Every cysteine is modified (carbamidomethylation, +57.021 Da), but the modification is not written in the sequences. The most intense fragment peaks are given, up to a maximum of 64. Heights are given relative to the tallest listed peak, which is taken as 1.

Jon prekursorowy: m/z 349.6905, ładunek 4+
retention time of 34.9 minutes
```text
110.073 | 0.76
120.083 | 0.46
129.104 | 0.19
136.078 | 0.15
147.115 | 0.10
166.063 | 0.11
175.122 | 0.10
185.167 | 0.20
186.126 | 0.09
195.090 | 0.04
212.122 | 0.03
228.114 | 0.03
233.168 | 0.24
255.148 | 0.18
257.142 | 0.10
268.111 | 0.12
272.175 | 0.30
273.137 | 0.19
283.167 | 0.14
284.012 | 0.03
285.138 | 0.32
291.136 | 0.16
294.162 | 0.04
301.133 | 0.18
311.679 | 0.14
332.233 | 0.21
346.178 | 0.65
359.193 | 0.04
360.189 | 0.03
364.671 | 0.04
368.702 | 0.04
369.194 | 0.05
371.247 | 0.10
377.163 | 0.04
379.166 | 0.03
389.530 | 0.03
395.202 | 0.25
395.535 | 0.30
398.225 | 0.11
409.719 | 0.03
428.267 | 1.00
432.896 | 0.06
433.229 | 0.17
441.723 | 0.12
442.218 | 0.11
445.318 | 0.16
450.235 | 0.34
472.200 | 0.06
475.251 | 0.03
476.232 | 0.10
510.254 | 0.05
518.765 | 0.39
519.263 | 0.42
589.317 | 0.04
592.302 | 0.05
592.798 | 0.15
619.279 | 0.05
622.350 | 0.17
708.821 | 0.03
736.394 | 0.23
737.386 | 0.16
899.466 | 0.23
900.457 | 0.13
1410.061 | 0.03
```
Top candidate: VLFHYNGHGVPR (firm)
Modifications: none; Formula: C65H94N20O15; Monoisotopic mass: 1394.7208 Da; Mass error: +8.7 ppm; Share of listed intensity explained: 76%; From protein: Regulatory-associated protein of mTOR (RPTOR, Q8N122); Location: 146-157; Measured neutral mass: 1394.733 Da; Residues the ladder does not order: none
Labelled peaks: 428.267 -> y4 | 110.073 -> immonium H | 346.178 -> y9+++ | 120.083 -> immonium F | 519.263 -> y9++ 13C | 518.765 -> y9++ | 450.235 -> y8++ | 285.138 -> int FH | 395.535 -> y10+++ 13C | 272.175 -> y2 | 395.202 -> y10+++ | 899.466 -> y8 | 736.394 -> y7 | 185.167 -> a2 | 273.137 -> int HY-CO | 301.133 -> int HY | 255.148 -> y2-NH3 | 622.350 -> y6 | 136.078 -> immonium Y | 283.167 -> y5++ | 311.679 -> y6++ | 441.723 -> y8-NH3++ | 398.225 -> int LFH | 476.232 -> b8-NH3++ | 371.247 -> y3 | 257.142 -> int FH-CO | 175.122 -> y1 | 186.126 -> y3++ | 432.896 -> y11+++ | 472.200 -> int HYNG | 510.254 -> y9-NH3++ | 592.302 -> y10++ | 368.702 -> y7++ | 195.090 -> int GH | 294.162 -> int HGV | 360.189 -> y7-NH3++

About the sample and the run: The sample analysed here came from Homo sapiens. Digestion of the proteins employed trypsin. Which fragmentation method? HCD.